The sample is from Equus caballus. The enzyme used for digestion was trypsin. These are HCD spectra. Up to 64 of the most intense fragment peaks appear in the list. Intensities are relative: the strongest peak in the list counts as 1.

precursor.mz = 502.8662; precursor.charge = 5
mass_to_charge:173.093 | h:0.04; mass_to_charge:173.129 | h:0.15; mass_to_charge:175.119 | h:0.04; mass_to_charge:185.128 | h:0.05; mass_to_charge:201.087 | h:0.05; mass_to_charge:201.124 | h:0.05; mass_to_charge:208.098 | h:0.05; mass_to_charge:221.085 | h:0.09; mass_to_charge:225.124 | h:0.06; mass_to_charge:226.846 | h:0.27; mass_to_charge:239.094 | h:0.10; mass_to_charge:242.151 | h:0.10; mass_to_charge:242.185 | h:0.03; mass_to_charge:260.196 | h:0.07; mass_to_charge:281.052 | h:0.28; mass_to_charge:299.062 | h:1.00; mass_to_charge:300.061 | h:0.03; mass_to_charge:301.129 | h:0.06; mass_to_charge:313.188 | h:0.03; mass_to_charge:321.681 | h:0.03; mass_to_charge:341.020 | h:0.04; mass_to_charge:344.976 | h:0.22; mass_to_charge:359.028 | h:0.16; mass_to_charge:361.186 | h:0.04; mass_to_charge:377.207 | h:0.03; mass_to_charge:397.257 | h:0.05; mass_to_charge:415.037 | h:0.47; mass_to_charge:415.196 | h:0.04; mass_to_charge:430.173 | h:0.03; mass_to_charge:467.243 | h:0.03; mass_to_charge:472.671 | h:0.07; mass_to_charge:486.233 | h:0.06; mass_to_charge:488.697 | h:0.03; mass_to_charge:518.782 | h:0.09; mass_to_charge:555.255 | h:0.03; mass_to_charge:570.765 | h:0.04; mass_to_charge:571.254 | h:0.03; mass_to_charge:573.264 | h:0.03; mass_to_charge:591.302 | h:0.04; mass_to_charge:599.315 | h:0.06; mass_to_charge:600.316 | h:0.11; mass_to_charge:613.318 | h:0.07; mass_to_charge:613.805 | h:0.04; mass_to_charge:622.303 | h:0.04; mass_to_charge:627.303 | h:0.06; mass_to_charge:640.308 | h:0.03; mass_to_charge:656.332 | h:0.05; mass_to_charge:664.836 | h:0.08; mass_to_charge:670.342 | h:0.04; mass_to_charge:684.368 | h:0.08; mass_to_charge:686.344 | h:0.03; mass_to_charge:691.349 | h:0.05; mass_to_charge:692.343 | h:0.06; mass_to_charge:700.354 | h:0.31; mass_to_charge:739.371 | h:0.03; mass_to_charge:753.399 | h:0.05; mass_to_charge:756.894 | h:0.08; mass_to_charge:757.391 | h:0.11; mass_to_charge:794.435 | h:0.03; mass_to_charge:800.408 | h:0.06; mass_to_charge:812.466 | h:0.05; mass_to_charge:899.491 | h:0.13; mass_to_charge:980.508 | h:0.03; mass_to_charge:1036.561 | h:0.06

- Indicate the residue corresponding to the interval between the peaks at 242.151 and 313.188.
  Gap 71.037: alanine (A), residue mass 71.037.

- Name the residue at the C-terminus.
  Lysine [K].

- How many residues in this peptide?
  Length: 24 residues.

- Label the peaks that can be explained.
  260.20,y2 +LK
397.26,y3 +H
684.37,y6 +ASE
812.47,y7 +K
899.49,y8 +S
1036.56,y9 +H
518.78,y9 2+
600.32,y10 2+ +Y
664.84,y11 2+ +E
700.35,y12 2+ +A
467.24,y12 3+
756.89,y13 2+ +L
800.41,y14 2+ +S
242.15,b2 +LQ
313.19,b3 +A
242.19,y2-H2O
591.30,y10-H2O 2+
656.33,y11-NH3 2+
691.35,y12-H2O 2+
225.12,b2-NH3
980.51,b11-H2O
430.17,internal EYH
757.39,y13 2+ isotope

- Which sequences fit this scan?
  LQALKDGGGASLAEYHSKASEHLK - 99%

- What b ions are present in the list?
  b2 and b3.